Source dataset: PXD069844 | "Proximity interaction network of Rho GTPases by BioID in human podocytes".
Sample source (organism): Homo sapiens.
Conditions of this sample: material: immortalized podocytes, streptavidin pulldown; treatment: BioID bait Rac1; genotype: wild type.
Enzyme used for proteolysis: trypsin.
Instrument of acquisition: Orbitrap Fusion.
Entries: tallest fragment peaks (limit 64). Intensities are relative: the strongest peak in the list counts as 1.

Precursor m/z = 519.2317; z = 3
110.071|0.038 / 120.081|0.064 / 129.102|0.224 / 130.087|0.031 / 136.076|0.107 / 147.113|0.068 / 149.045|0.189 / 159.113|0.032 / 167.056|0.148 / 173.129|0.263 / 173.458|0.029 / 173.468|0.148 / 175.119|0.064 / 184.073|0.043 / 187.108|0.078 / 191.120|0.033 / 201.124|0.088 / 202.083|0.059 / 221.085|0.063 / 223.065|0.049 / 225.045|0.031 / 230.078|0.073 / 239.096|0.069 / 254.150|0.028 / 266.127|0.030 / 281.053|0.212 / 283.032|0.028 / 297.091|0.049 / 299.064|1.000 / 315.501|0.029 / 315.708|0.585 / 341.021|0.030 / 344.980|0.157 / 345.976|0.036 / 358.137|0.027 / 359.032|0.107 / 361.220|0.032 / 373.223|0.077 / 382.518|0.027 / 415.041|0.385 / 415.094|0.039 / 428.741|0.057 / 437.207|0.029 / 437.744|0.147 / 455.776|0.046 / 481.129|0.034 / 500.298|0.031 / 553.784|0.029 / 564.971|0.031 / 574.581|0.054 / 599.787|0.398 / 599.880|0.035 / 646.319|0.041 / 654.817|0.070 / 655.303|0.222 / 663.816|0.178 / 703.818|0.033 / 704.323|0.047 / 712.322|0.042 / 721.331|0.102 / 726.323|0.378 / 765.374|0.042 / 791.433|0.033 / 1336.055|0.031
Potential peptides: {"NDQC(cm)YEDIRVSR": 0.99}
Mods: carboxymethylation on C4 | Chemical formula: C62H98N20O25S | Precursor error: +0.0 ppm | Explained intensity: 33% | Species: Homo sapiens | Observed mass: 1554.673 Da | Order not fixed by the main ion series: C4-Y5, I8-R9, V10-S11
Fragment matches:
- 175.119: y1
- 361.220: y3
- 315.708: y5 2+
- 373.223: y6 2+
- 437.744: y7 2+
- 599.787: y9 2+
- 663.816: y10 2+
- 721.331: y11 2+
- 230.078: b2
- 358.137: b3
- 500.298: y4-NH3
- 428.741: y7-H2O 2+
- 654.817: y10-H2O 2+
- 655.303: y10-NH3 2+
- 712.322: y11-H2O 2+
- 202.083: a2
- 136.076: immonium Y